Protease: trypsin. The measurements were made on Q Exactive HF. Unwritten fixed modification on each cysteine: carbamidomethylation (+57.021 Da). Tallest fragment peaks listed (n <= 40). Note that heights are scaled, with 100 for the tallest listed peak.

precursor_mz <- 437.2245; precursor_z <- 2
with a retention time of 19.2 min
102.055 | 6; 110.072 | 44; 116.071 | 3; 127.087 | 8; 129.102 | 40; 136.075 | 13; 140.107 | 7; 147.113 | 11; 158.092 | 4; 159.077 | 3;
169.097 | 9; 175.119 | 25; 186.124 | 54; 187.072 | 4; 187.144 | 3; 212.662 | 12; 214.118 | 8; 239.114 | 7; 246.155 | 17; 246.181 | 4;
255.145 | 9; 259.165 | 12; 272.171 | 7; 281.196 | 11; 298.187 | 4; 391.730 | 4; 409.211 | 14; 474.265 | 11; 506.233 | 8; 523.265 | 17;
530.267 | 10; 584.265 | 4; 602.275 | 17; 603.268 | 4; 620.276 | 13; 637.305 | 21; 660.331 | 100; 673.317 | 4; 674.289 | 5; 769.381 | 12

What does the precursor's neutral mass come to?
872.434 Da; that is (m/z − 1.00728) times 2.

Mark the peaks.
- y1, 175.12
- y2, 272.17
- y4, 474.27
- y6, 660.33
- b2, 214.12
- b6, 602.28
- y1-17, 158.09
- y2-17, 255.15
- b6-18, 584.27
- a2, 186.12
- GE-28 internal, 159.08
- GE internal, 187.07
- Imm-E, 102.06

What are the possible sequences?
NVGETTPR
P(correct): 0.90

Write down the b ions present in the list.
b2 and b6.